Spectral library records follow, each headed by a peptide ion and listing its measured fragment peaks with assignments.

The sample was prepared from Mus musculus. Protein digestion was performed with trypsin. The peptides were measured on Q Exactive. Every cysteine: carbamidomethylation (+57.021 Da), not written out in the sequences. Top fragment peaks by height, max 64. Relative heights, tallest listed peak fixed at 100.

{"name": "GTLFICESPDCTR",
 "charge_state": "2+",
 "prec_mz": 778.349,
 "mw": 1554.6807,
 "masses": [110.072, 120.081, 129.102, 136.076, 141.066, 159.076, 173.128, 175.119, 183.149, 211.144, 226.155, 233.164, 235.119, 235.142, 242.149, 249.159, 254.149, 254.176, 261.159, 272.160, 274.122, 274.187, 277.154, 290.080, 330.191, 356.197, 373.222, 374.207, 377.217, 391.234, 401.218, 419.229, 436.199, 486.310, 487.294, 504.319, 512.696, 514.300, 601.338, 615.812, 630.350, 631.247, 648.276, 674.332, 675.337, 676.350, 683.842, 684.344, 728.834, 731.404, 735.307, 830.467, 846.338, 864.350, 901.510, 914.979, 1006.359, 1007.355, 1019.475, 1024.380, 1131.588, 1137.464, 1230.623, 1284.537],
 "heights": [13, 23, 5, 16, 3, 3, 5, 19, 3, 3, 3, 25, 24, 3, 3, 11, 67, 2, 16, 26, 5, 18, 3, 3, 6, 3, 3, 6, 3, 16, 8, 17, 16, 3, 5, 8, 3, 6, 3, 3, 3, 5, 33, 12, 33, 2, 3, 13, 7, 8, 43, 5, 3, 31, 7, 8, 3, 3, 3, 100, 9, 44, 3, 16],
 "ion": ["", "imm. F", "", "", "b2-H2O", "b2", "", "y1", "", "", "", "int(LF-CO)", "", "", "", "", "b3-H2O", "", "int(LF)", "b3", "int(IC)", "", "", "int(CE)", "", "", "", "", "", "a4", "b4-H2O", "b4", "y3", "", "", "", "y8++", "b5-H2O", "", "", "", "y5-NH3", "y5", "b6-H2O", "", "", "", "", "", "", "y6", "", "y7-H2O", "y7", "", "", "", "y8-NH3", "", "y8", "", "y9", "", "y10"]}
Reliability: 99%

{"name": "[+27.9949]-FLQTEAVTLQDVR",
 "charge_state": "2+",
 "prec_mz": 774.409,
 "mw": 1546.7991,
 "masses": [110.072, 120.081, 129.102, 146.060, 148.076, 175.119, 212.103, 213.087, 227.052, 230.113, 238.119, 242.150, 249.098, 261.160, 274.157, 274.187, 274.215, 277.117, 289.155, 292.164, 306.181, 320.162, 341.145, 342.129, 359.155, 362.183, 389.215, 395.158, 413.169, 417.213, 430.194, 432.205, 499.279, 500.250, 517.272, 518.263, 612.324, 621.328, 629.292, 630.355, 647.299, 663.266, 718.346, 731.404, 817.411, 830.471, 890.396, 891.405, 892.392, 901.511, 1012.543, 1020.442, 1030.547, 1032.543, 1131.596, 1167.521, 1241.644, 1242.638, 1259.660, 1372.745],
 "heights": [1, 9, 1, 2, 100, 14, 5, 1, 2, 3, 1, 4, 1, 29, 1, 39, 2, 2, 17, 1, 1, 1, 1, 2, 1, 1, 5, 1, 6, 14, 1, 4, 1, 4, 4, 4, 1, 3, 1, 4, 1, 1, 4, 21, 3, 12, 2, 4, 1, 19, 2, 2, 11, 1, 24, 1, 3, 4, 17, 11],
 "ion": ["", "imm. F", "", "", "a1", "y1", "int(QT-H2O)", "", "", "int(QT)", "", "int(LQ)", "", "a2", "", "y2", "", "", "b2", "", "", "", "int(QTE-H2O)", "", "int(QTE)", "", "y3", "", "", "b3", "int(QTEA)", "", "", "b4-H2O", "y4", "b4", "", "y11-H2O++", "b5-H2O", "y5", "b5", "", "b6", "y6", "b7", "y7", "", "", "", "y8", "y9-H2O", "", "y9", "", "y10", "", "y11-H2O", "y11-NH3", "y11", "y12"]}
Reliability: 85%